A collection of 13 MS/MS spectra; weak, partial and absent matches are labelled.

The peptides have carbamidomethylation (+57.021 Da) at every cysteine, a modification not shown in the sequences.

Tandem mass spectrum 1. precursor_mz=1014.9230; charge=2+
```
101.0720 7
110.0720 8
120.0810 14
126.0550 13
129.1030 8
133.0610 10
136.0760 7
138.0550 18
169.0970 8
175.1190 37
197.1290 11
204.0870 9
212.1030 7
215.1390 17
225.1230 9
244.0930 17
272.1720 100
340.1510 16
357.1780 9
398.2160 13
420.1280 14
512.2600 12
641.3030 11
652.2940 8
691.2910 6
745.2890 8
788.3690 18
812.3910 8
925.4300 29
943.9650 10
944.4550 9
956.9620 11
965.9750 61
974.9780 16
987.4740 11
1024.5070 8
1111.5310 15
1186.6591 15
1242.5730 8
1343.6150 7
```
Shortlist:
1. ELDQTTMSVHFENGS(ph)PR isolated at M+1 (confidence 0.90)
Annotated peaks:
immonium Q	101.0720
immonium H	110.0720
immonium F	120.0810
y1	175.1190
a2	215.1390
b2-18	225.1230
int(DQ)	244.0930
y2	272.1720
b3-18	340.1510
int(LDQ)	357.1780
y4-98	398.2160
y5-98	512.2600
y6-98	641.3030
y7-98	788.3690
y8-98	925.4300
y9-98	1024.5070
y10-98	1111.5310
y11-98	1242.5730
y12-98	1343.6150

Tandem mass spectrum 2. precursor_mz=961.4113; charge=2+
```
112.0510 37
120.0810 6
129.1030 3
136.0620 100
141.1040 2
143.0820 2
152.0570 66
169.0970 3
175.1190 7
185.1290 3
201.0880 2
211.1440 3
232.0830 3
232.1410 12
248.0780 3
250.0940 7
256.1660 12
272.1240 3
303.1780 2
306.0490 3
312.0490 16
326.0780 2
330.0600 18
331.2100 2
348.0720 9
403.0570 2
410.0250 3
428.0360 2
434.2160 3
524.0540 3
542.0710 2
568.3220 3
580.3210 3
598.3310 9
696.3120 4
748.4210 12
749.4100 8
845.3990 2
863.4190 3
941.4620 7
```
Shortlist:
1. AALAES(ph)SGNATATPS(ph)TVGR isolated at M+1 (confidence 0.30)
2. AALAES(ph)SGNATATPST(ph)VGR isolated at M+1 (confidence 0.15)
3. AALAESS(ph)GNATATPS(ph)TVGR isolated at M+1 (confidence 0.10)
4. AALAESSGNATAT(ph)PS(ph)TVGR isolated at M+1 (confidence 0.05)
5. something else (confidence 0.40)
These differ only in where the modification sits.
Annotated peaks for the leading candidate:
b2	143.0820
y1	175.1190
y2	232.1410
b3	256.1660
y3	331.2100
y6-98	598.3310
y6	696.3120

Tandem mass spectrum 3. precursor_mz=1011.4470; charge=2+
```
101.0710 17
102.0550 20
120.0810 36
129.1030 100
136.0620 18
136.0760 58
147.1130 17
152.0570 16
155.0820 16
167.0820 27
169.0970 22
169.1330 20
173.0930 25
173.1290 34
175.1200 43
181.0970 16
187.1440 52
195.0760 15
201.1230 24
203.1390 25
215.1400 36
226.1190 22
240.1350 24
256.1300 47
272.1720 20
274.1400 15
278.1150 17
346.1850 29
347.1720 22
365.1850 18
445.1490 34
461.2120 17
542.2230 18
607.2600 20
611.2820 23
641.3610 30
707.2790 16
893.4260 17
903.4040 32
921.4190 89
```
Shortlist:
1. KTMMDGGSLPS(ph)PTYTATIA (confidence 0.55)
2. something else (confidence 0.45)
Annotated peaks:
immonium Y	136.0760
y2	203.1390
int(TAT-18)	256.1300
int(TAT)	274.1400
b9^2	461.2120
b5	607.2600
a9	893.4260
b9-18	903.4040
b9	921.4190

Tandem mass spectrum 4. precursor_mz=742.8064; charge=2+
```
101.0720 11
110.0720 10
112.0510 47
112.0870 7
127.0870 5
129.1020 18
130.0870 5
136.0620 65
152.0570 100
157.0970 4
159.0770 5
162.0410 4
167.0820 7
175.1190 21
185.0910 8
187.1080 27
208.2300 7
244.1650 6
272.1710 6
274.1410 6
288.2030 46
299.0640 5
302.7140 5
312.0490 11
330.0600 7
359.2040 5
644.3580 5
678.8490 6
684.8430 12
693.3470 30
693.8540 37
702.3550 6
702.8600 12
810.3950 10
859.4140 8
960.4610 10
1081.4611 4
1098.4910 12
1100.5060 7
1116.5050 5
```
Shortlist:
1. TGQS(ph)ATSNRPMSPA (confidence 0.60)
2. something else (confidence 0.40)
Annotated peaks:
immonium Q	101.0720
immonium R-17	112.0870
b2	159.0770
y2	187.1080
y3	274.1410
y8	859.4140
y9	960.4610

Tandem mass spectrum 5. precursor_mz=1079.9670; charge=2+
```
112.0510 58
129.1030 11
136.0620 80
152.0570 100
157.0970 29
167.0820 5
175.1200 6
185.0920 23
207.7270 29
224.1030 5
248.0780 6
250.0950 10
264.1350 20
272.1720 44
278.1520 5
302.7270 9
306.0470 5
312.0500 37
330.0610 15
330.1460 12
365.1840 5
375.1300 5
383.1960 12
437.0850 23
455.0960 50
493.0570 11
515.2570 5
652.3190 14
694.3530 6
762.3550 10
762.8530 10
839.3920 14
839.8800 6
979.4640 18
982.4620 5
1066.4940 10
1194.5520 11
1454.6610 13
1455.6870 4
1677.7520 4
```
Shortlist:
1. SPPTPGS(ph)PYQSPTEHNEPR isolated at M+1 (confidence 0.99)
Annotated peaks:
a2	157.0970
b2-18	167.0820
y1	175.1200
b2	185.0920
b3-18	264.1350
y2	272.1720
b4-18	365.1840
b4	383.1960
y4	515.2570
y5	652.3190
y13-98^2	762.3550
y13-98^2 iso1	762.8530
y15-98^2	839.3920
y8	979.4640
y9	1066.4940
y10	1194.5520
y12	1454.6610
y15-98	1677.7520

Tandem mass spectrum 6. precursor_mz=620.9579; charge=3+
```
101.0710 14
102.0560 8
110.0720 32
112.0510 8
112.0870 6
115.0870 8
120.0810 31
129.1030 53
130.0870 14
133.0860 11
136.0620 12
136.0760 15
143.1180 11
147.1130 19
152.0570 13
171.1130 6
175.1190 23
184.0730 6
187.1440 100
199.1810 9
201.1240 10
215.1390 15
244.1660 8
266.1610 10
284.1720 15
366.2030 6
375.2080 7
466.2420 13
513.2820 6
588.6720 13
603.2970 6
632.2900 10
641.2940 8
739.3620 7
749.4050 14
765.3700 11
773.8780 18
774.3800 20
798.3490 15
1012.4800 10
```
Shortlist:
1. TLSNANDRGT(ph)PRPDHK isolated at M+2 (confidence 0.55)
2. TLS(ph)NANDRGTPRPDHK isolated at M+2 (confidence 0.30)
These differ only in where the modification sits.
Annotated peaks for the leading candidate:
immonium H	110.0720
immonium R-17	112.0870
y1-18	129.1030
y1-17	130.0870
y1	147.1130
a2	187.1440
int(LS)	201.1240
b2	215.1390
y2-18	266.1610
y2	284.1720
y6-18^2	366.2030
y6^2	375.2080
int(PRPD)	466.2420
int(PRPDH)	603.2970
b14-98^2	739.3620
y6	749.4050
y14-98^2	773.8780
y14-98^2 iso1	774.3800
b10-98	1012.4800

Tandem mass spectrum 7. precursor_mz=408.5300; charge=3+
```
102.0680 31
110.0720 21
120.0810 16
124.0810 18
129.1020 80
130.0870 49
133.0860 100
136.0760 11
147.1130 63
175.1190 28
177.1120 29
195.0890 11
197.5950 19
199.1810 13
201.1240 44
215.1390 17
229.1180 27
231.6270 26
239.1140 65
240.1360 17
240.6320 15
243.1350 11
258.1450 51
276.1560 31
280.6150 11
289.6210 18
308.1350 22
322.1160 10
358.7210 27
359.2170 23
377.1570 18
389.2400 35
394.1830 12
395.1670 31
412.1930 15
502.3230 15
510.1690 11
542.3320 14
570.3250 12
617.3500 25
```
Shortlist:
1. THS(ph)SIDLLEK isolated at M+1 (confidence 0.80)
2. THSS(ph)IDLLEK isolated at M+1 (confidence 0.15)
These differ only in where the modification sits.
Annotated peaks for the leading candidate:
immonium H	110.0720
y1-18	129.1020
y1-17	130.0870
y1	147.1130
b2	239.1140
y2-18	258.1450
y2	276.1560
b3-98	308.1350
y3	389.2400
b4-98	395.1670
y4	502.3230
y5	617.3500

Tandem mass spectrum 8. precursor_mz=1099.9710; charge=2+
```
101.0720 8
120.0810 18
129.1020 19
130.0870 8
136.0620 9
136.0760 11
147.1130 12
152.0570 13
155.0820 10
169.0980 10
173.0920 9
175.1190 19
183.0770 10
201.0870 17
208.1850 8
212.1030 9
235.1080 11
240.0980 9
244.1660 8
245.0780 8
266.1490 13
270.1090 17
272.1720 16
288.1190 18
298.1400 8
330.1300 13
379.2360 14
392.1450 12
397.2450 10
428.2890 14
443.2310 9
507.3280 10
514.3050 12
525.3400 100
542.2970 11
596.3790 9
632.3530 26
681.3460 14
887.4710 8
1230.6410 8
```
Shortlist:
1. ATDFEDVDVS(ph)EDEAAPPAIK (confidence 0.90)
Annotated peaks:
immonium F	120.0810
y1-18	129.1020
y1-17	130.0870
y1	147.1130
b2-18	155.0820
b2	173.0920
int(APP)	266.1490
b3-18	270.1090
b3	288.1190
int(DVD)	330.1300
int(PPAI)	379.2360
int(DFE)	392.1450
y4	428.2890
y5	525.3400
y6	596.3790

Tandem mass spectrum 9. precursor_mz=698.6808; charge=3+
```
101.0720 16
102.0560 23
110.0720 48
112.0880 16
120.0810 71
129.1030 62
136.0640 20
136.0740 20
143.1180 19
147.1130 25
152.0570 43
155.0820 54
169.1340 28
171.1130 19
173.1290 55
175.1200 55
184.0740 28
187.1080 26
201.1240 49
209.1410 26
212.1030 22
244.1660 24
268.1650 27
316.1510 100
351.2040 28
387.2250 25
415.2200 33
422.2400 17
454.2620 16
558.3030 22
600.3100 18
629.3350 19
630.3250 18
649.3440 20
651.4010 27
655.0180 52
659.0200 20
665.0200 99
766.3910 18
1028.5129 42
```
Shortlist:
1. SLDVIPGLTAPNSTAGS(ph)ISGR isolated at M+1 (confidence 0.40)
2. SLDVIPGLTAPNSTAGSIS(ph)GR isolated at M+1 (confidence 0.15)
3. something else (confidence 0.45)
These differ only in where the modification sits.
Annotated peaks for the leading candidate:
immonium R-17	112.0880
a2	173.1290
y1	175.1200
b2	201.1240
int(IPG)	268.1650
b3	316.1510
a4	387.2250
b4	415.2200
y6-98	558.3030
y7-98	629.3350
y11-98	1028.5129

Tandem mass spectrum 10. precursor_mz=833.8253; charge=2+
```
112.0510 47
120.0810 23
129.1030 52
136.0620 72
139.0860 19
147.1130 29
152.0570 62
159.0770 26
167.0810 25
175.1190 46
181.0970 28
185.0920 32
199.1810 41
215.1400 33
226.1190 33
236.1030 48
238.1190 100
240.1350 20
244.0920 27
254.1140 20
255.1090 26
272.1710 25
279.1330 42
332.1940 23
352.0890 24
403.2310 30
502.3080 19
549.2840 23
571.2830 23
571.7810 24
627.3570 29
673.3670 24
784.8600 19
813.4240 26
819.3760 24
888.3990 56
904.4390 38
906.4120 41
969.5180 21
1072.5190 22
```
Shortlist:
1. TGNGADFSS(ph)NSGGRPY (confidence 0.35)
2. TGNGADFSSNS(ph)GGRPY (confidence 0.30)
3. something else (confidence 0.35)
These differ only in where the modification sits.
Annotated peaks for the leading candidate:
immonium F	120.0810
b2	159.0770
b3-18	255.1090
y2	279.1330
y5	549.2840
y8-98	819.3760
y9-98	906.4120

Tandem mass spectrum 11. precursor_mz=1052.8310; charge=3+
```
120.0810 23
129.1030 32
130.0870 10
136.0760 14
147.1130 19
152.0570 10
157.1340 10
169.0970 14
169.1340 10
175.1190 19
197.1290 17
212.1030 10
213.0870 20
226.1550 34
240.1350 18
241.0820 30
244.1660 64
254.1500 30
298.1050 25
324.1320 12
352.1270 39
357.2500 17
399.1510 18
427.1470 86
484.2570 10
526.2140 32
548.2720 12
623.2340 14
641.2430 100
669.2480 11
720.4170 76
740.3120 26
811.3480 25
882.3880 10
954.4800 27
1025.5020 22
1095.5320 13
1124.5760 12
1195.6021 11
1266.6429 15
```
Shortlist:
1. S(ph)AIFTNPAAPVMPSAGPAAGATPPT(ph)PPTHIR isolated at M+1 (confidence 0.55)
2. something else (confidence 0.45)
Annotated peaks:
immonium F	120.0810
y1	175.1190
int(PAA)	240.1350
b3-98	254.1500
a3	324.1320
b3	352.1270
y9^2	548.2720
y6	720.4170
b7	811.3480
y9	1095.5320

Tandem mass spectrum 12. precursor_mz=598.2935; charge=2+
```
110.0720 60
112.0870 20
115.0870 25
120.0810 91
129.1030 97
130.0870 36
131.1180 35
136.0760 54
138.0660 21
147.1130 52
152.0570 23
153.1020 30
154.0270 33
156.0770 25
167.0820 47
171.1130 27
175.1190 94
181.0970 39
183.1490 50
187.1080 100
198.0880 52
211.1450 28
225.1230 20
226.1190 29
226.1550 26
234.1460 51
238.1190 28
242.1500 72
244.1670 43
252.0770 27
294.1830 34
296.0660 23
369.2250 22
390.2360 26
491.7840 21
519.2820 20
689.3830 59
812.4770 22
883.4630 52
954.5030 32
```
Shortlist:
1. GGT(ph)PLGIEGVSK isolated at M+1 (confidence 0.99)
Annotated peaks:
y1-18	129.1030
y1-17	130.0870
y1	147.1130
b3-98	198.0880
y2	234.1460
b3	296.0660
y4	390.2360
y10-98^2	491.7840
y5	519.2820
y7	689.3830

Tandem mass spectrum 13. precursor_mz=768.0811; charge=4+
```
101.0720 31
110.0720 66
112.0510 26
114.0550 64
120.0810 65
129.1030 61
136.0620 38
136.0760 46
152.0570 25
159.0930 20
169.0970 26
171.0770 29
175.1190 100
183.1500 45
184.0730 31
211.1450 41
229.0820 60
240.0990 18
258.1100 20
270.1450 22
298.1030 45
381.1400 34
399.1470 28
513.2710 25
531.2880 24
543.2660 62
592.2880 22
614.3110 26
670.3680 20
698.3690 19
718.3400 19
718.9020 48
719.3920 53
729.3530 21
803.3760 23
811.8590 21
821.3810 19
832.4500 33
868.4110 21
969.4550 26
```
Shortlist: unassigned

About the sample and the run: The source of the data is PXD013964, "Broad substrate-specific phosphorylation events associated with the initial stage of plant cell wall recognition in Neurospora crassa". The sample originates from Neurospora crassa. The study asks how Neurospora crassa changes protein phosphorylation in the first minutes after sensing plant cell wall-related sugars. Sucrose-grown wild-type mycelium was starved briefly, then shifted for 2 min to D-galacturonic acid plus L-rhamnose, D-glucose, D-xylose, cellobiose or glucomannodextrins, or kept for 1 h without carbon, with 4 biological replicates. Global proteome and IMAC-enriched phosphoproteome were measured label-free. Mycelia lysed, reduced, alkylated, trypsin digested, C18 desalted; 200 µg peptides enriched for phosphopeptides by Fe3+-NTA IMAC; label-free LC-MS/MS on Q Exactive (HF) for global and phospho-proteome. Protease: trypsin.